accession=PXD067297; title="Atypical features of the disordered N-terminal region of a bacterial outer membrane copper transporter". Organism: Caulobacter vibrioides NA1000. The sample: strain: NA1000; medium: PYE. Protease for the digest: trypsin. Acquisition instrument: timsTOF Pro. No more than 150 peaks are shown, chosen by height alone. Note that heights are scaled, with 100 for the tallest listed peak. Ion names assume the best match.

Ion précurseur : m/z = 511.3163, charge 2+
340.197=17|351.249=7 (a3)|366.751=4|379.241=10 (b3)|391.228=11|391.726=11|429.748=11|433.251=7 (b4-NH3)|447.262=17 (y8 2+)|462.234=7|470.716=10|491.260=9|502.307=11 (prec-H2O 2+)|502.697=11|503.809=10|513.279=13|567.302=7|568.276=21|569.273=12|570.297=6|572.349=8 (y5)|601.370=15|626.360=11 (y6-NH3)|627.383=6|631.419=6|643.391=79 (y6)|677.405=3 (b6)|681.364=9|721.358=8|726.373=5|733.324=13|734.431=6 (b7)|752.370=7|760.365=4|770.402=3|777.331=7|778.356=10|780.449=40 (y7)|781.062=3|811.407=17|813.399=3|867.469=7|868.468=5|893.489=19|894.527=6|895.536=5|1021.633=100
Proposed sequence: KLHALNGLR - 99%
Modified residues: none
Elemental formula: C45H80N16O11
Calculated mass: 1020.6192 Da
Protein: Carboxypeptidase G2 (CCNA_01677, A0A0H3C8N3)
Protein positions: 239-247
Organism: Caulobacter vibrioides
Residues whose order the peaks leave open: L5-N6, L8-R9